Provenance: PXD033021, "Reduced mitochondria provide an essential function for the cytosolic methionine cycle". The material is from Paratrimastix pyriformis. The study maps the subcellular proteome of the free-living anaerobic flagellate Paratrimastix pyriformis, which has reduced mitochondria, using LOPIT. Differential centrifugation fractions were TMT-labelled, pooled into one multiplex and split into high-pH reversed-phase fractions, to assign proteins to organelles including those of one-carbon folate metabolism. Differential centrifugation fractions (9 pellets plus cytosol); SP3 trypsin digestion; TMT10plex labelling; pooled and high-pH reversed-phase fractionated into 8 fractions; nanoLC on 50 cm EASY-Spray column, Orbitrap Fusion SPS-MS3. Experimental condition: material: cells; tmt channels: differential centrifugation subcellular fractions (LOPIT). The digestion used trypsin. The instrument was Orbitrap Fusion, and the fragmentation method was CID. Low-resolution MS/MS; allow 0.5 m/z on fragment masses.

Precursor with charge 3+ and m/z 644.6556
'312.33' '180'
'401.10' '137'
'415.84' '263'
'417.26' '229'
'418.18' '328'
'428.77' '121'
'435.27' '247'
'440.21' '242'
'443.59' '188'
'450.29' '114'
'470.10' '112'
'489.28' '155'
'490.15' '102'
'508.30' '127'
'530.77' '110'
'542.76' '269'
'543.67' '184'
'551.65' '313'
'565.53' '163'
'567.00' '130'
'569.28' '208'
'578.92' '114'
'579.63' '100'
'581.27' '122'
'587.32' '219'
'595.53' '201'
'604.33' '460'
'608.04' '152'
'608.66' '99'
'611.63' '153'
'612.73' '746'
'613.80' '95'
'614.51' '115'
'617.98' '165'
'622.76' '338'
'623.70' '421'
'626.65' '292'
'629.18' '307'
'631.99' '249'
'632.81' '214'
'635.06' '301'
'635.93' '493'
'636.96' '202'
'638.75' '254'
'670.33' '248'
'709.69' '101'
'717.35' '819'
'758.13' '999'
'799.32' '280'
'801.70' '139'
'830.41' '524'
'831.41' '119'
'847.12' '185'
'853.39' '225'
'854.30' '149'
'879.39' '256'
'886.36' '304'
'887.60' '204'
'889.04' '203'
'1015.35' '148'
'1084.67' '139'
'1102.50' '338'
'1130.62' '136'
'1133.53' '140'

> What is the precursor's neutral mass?
Subtract 1.00728 from the m/z and multiply the result by 3: 1930.945 Da.

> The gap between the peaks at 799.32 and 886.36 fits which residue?
The gap comes to 87.04. The residue that fits is serine (S), residue mass 87.03.

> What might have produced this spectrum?
(tmt)-GSTEIISESETEQHR (confidence 99%)

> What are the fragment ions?
440.21 = y(3), 443.59 = y(7)^2 or y(11)^3, 450.29 = b(7)-H2O^2, 508.30 = y(8)^2, 551.65 = y(9)^2, 569.28 = y(4), 604.33 = b(4), 622.76 = b(10)-H2O^2, 631.99 = b(10)^2, 638.75 = precursor-H2O^3, 670.33 = y(5), 717.35 = b(5), 799.32 = y(6), 830.41 = b(6), 831.41 = b(6) iso1, 879.39 = b(14)^2, 886.36 = y(7), 1015.35 = y(8), 1102.50 = y(9), 1133.53 = b(9)

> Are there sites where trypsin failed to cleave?
Count: 0.

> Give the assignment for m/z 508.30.
m/z 508.30 is y(8)^2: the last 8 residues (ESETEQHR), charge 2+.

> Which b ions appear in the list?
b4, b5, b6, b9, b10 and b14.

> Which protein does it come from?
Fucosyltransferase (PAPYR_7480, A0ABQ8UEJ2), residues 61 to 75.